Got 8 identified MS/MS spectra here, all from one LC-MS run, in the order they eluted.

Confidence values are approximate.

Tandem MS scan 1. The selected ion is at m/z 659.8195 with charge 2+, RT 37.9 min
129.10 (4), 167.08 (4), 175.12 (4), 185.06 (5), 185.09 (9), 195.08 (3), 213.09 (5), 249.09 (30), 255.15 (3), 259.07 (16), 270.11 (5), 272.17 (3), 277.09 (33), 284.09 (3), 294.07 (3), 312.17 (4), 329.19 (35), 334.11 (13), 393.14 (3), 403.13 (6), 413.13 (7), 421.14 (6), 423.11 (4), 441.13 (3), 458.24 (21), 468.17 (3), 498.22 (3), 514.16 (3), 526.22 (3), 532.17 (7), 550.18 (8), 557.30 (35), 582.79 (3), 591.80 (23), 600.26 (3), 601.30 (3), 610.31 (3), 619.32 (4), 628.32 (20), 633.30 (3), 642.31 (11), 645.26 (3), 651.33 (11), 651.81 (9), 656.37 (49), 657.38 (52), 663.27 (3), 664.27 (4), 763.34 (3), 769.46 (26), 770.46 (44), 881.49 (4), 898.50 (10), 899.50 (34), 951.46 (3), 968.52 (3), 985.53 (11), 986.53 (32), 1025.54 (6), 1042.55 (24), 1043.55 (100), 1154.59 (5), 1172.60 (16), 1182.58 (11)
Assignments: y1 at 175.12, b2-CH4SO at 213.09, a2 at 249.09, y2-NH3 at 255.15, b2-H2O at 259.07, b3-CH4SO at 270.11, y2 at 272.17, b2 at 277.09, y3-NH3 at 312.17, y3 at 329.19, b3 at 334.11, a4 at 393.14, b4-H2O at 403.13, b4 at 421.14, y4 at 458.24, b5-H2O at 532.17, b5 at 550.18, y5 at 557.30, b6-H2O at 645.26, y6 at 656.37, b6 at 663.27, y7 at 769.46, y8 at 898.50, y9 at 985.53, y10 at 1042.55
Ranked matches:
#1 M(ox)EGSEIVVEGPR	confident, 99%
Modified residues: oxidation on M1; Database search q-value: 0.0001; Source protein: PGR5-like protein 1A (KIW84_042086, A0A9D4XBN5)

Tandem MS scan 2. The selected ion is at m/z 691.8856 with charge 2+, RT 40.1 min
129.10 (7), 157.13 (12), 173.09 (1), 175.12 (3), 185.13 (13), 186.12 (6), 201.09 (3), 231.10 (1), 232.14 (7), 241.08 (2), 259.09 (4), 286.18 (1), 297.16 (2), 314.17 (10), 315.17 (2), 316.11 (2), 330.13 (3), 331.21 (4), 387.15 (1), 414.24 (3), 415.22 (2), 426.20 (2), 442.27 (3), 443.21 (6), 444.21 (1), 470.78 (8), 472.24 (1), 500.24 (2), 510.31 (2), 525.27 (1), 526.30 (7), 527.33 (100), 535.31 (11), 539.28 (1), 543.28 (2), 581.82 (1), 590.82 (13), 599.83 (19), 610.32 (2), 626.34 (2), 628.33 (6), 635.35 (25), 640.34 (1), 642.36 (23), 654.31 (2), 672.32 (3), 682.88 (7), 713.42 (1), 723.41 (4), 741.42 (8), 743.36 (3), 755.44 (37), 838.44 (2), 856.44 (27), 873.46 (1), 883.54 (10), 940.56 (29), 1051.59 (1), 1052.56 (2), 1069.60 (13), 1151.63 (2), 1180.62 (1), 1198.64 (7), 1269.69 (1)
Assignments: a2 at 157.13, AE-CO internal at 173.09, y1 at 175.12, b2 at 185.13, GK internal at 186.12, AE internal at 201.09, EE-CO internal at 231.10, y2 at 232.14, EE-H2O internal at 241.08, EE internal at 259.09, a3 at 286.18, EGK-H2O internal at 297.16, b3 at 314.17, EGK internal at 315.17, EEG internal at 316.11, AEE internal at 330.13, y3 at 331.21, AEEG internal at 387.15, GKLD internal at 414.24, a4 at 415.22, y8++ at 442.27, b4 at 443.21, EEGK internal at 444.21, y9++ at 470.78, a5 at 472.24, b5 at 500.24, y5-NH3 at 510.31, y10-H2O++ at 526.30, y5 at 527.33, y10++ at 535.31, y11-H2O++ at 590.82, y11++ at 599.83, b6-H2O at 610.32, y12-H2O++ at 626.34, b6 at 628.33, y12++ at 635.35, y6 at 642.36, prec-H2O++ at 682.88, a7 at 713.42, b7-H2O at 723.41, b7 at 741.42, y7 at 755.44, b8-H2O at 838.44, b8 at 856.44, y8 at 883.54, y9 at 940.56, y10-H2O at 1051.59, b10 at 1052.56, y10 at 1069.60, b11 at 1151.63, y11 at 1198.64, y12 at 1269.69
Ranked matches:
#1 LAEEGKLDPVVGR	confident, 99%
Modified residues: none; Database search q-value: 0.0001

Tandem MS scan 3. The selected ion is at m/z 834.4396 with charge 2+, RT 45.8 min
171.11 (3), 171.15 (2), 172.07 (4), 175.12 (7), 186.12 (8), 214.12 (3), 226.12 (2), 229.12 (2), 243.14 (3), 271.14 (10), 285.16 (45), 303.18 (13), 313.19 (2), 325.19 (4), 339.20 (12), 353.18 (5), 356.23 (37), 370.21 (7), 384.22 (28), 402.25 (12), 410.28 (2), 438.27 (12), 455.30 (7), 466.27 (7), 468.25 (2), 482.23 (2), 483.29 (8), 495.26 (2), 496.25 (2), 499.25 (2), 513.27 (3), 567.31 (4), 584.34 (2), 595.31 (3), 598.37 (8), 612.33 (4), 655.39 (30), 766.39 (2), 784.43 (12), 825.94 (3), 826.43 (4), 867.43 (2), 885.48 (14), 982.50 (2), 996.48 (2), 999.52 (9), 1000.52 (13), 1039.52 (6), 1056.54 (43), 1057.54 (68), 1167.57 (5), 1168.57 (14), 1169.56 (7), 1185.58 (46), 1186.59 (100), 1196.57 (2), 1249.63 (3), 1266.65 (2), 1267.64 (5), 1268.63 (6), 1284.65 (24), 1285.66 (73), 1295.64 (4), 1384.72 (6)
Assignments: b2 at 171.11, GN internal at 172.07, y1 at 175.12, NV-CO internal at 186.12, NV internal at 214.12, VE internal at 229.12, GNV internal at 271.14, b3 at 285.16, y2 at 303.18, NVV internal at 313.19, a4 at 356.23, GNVV internal at 370.21, b4 at 384.22, y3 at 402.25, a5 at 455.30, b5-NH3 at 466.27, b5 at 483.29, a6 at 584.34, b6-NH3 at 595.31, y5 at 598.37, b6 at 612.33, y6 at 655.39, y7 at 784.43, y8 at 885.48, y9-NH3 at 982.50, y9 at 999.52, y10-NH3 at 1039.52, y10 at 1056.54, b12 at 1167.57, y11 at 1185.58, y12-NH3 at 1267.64, y12 at 1284.65
Ranked matches:
#1 LGNVVEGNTEGPVVQR	confident, 99%
Modified residues: none; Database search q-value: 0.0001

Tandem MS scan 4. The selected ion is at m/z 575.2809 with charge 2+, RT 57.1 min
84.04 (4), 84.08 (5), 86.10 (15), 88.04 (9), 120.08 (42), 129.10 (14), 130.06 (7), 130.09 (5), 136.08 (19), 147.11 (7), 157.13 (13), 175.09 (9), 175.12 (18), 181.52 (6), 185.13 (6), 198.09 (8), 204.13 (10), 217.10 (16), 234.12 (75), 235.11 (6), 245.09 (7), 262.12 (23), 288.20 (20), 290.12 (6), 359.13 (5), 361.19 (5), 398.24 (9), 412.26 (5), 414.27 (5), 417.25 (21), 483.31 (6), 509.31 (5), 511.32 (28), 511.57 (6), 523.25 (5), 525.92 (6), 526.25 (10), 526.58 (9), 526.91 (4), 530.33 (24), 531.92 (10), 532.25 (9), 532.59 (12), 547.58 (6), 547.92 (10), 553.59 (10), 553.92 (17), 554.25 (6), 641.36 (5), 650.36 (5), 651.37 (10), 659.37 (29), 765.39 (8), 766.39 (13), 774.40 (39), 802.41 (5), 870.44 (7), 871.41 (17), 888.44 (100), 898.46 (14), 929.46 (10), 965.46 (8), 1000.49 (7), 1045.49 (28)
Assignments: Imm-E-H2O at 84.04, Imm-L/I at 86.10, Imm-D at 88.04, Imm-F at 120.08, y1 at 175.12, a2 at 234.12, b2-NH3 at 245.09, b2 at 262.12, y2 at 288.20, y3 at 417.25, y4 at 530.33, y5-H2O at 641.36, y5 at 659.37, y6 at 774.40, y7-NH3 at 871.41, y7 at 888.44
Ranked matches:
#1 NFNDEIELR	confident, 99%
Modified residues: none; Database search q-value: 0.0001; Source protein: Altered inheritance of mitochondria protein 32 (KIW84_035263, A0A9D4Y389)

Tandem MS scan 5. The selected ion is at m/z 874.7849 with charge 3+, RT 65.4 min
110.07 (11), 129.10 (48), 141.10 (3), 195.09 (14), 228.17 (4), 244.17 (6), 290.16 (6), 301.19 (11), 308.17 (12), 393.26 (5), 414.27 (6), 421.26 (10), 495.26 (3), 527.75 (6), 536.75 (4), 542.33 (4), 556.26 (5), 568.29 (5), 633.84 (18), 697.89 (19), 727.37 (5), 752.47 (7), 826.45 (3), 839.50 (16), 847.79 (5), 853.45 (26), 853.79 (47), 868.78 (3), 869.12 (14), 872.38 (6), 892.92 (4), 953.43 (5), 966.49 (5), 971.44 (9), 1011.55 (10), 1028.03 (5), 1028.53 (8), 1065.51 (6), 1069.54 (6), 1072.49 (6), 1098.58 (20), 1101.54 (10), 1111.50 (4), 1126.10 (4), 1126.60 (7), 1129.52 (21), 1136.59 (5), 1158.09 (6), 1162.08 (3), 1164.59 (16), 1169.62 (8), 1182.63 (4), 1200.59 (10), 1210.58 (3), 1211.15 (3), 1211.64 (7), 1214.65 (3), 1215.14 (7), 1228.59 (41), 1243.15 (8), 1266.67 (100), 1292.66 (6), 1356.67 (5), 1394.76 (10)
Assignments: Imm-H at 110.07, y1-H2O at 129.10, b2 at 195.09, VK internal at 228.17, y2 at 244.17, b3-H2O at 290.16, y3 at 301.19, b3 at 308.17, a4 at 393.26, y4 at 414.27, b4 at 421.26, b10-H2O++ at 527.75, b10++ at 536.75, y5 at 542.33, b11-H2O++ at 556.26, b5 at 568.29, y13++ at 633.84, y14++ at 697.89, b14++ at 727.37, y7 at 752.47, y17++ at 826.45, y8 at 839.50, prec-CH4SO+++ at 853.45, prec-CH4SO+++ iso1 at 853.79, prec-H2O+++ at 868.78, prec-NH3+++ at 869.12, b8 at 872.38, b9-H2O at 953.43, b9 at 971.44, y10 at 1011.55, y21++ at 1028.03, y21++ iso1 at 1028.53, b11-CH4SO at 1065.51, b10 at 1072.49, y11 at 1098.58, y22++ at 1101.54, b11-H2O at 1111.50, y23-CH4SO++ at 1126.10, y23-CH4SO++ iso1 at 1126.60, b11 at 1129.52, y23++ at 1158.09, b12-CH4SO at 1164.59, y12 at 1169.62, a12 at 1200.59, b12-H2O at 1210.58, y25-CH4SO++ at 1211.15, y25-CH4SO++ iso1 at 1211.64, b12 at 1228.59, y25++ at 1243.15, y13 at 1266.67, b13 at 1356.67, y14 at 1394.76
Ranked matches:
#1 HGLIM(ox)GC(cam)SVTGVKPASGDSPLQLGPK	confident, 99%
Modified residues: oxidation on M5 and carbamidomethylation on C7; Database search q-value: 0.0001; Source protein: MPBQ/MBSQ family SAM-binding methyltransferase profile domain-containing protein (KIW84_061622, A0A9D4W4Q2)

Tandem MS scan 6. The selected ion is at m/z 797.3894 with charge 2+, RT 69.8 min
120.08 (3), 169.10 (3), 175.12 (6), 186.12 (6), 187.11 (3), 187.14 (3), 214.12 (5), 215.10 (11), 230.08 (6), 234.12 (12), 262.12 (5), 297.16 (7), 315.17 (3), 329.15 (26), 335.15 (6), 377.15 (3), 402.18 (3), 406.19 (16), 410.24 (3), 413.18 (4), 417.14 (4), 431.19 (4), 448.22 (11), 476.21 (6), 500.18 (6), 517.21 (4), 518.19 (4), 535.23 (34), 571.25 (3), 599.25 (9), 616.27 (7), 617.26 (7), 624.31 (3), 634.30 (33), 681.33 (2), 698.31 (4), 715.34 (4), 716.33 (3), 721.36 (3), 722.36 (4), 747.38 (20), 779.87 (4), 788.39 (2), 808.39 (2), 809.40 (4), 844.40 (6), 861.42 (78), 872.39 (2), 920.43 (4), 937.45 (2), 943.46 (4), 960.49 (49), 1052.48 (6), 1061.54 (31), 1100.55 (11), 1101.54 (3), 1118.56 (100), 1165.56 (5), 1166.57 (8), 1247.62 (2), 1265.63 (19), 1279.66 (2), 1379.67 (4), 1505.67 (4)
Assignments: Imm-F at 120.08, y1 at 175.12, VN-CO internal at 186.12, a2 at 187.11, VN internal at 214.12, b2 at 215.10, DN internal at 230.08, NF-CO internal at 234.12, NF internal at 262.12, TVN-H2O internal at 297.16, TVN internal at 315.17, b3 at 329.15, y2 at 335.15, DNF internal at 377.15, y3 at 406.19, a4 at 448.22, b4 at 476.21, y4 at 535.23, b6-H2O at 616.27, b6-NH3 at 617.26, y11-H2O++ at 624.31, y5 at 634.30, y12-H2O++ at 681.33, b7-H2O at 715.34, b7-NH3 at 716.33, y6 at 747.38, prec-H2O++ at 788.39, y7-NH3 at 844.40, y7 at 861.42, b9-NH3 at 943.46, y9 at 1061.54, y10-H2O at 1100.55, y10-NH3 at 1101.54, y10 at 1118.56, y11-H2O at 1247.62, y11 at 1265.63, y12 at 1379.67
Ranked matches:
#1 VDNFGTVNLVEAC(cam)R	confident, 99%
Modified residues: carbamidomethylation on C13; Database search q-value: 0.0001; Source protein: NAD(P)-binding domain-containing protein (KIW84_041239, A0A9D4X7J3)

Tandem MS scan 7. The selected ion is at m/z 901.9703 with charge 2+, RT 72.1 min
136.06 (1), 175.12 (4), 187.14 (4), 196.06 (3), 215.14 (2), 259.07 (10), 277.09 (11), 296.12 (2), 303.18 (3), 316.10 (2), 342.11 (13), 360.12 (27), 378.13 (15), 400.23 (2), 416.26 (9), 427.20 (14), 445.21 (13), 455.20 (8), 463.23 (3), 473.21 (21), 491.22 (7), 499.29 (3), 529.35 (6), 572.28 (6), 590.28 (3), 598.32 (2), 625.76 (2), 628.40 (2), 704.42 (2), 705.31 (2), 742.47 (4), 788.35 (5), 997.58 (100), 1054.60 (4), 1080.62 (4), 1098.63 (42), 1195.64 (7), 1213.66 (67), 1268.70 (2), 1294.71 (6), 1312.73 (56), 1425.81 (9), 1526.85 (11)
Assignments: y1 at 175.12, TI-CO internal at 187.14, TI internal at 215.14, b2-H2O at 259.07, b2 at 277.09, y2 at 303.18, b3-H2O at 360.12, b3 at 378.13, y3 at 416.26, a4 at 463.23, b4-H2O at 473.21, b4 at 491.22, y9++ at 499.29, y4 at 529.35, b5-H2O at 572.28, b5 at 590.28, b6 at 705.31, b7-H2O at 788.35, y9 at 997.58, y10-H2O at 1080.62, y10 at 1098.63, y11-H2O at 1195.64, y11 at 1213.66, y12-H2O at 1294.71, y12 at 1312.73, y13 at 1425.81, y14 at 1526.85
Ranked matches:
#1 EM(ox)TIVDTPGTNVILQR	confident, 99%
Modified residues: oxidation on M2; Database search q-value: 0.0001; Source protein: G domain-containing protein (KIW84_061688, A0A9D5A791)

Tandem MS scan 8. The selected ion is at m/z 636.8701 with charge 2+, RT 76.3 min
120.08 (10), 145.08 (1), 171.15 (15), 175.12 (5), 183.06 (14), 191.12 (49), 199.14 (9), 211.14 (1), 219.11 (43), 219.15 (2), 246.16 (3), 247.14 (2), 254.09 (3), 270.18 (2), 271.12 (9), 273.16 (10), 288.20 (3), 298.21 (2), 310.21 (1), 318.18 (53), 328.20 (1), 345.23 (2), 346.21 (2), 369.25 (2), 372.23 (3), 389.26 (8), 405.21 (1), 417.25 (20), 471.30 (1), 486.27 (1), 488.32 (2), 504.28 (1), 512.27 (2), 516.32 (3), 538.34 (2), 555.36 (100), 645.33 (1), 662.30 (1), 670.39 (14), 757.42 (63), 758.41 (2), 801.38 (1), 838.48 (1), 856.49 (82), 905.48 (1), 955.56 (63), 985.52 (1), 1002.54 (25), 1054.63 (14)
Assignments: Imm-F at 120.08, VV-CO internal at 171.15, y1 at 175.12, a2 at 191.12, VV internal at 199.14, PI internal at 211.14, b2 at 219.11, FV-CO internal at 219.15, y2 at 246.16, FV internal at 247.14, VVV internal at 298.21, PIV internal at 310.21, b3 at 318.18, y3-NH3 at 328.20, y3 at 345.23, FVV internal at 346.21, a4 at 389.26, b4 at 417.25, a5 at 488.32, b5 at 516.32, y5-NH3 at 538.34, y5 at 555.36, y6 at 670.39, y7 at 757.42, y8-H2O at 838.48, y8 at 856.49, y9 at 955.56, y10 at 1054.63
Ranked matches:
#1 AFVVVSDPIVAR	confident, 99%
Modified residues: none; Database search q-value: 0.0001

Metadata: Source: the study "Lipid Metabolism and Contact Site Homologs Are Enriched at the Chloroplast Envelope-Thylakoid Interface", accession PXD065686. The sample analysed here came from Lathyrus oleraceus. Sample details: material: chloroplast membrane fraction; extract: sucrose gradient membrane fraction, in-gel tryptic digest. Digestion: trypsin. Spectra from Orbitrap Eclipse.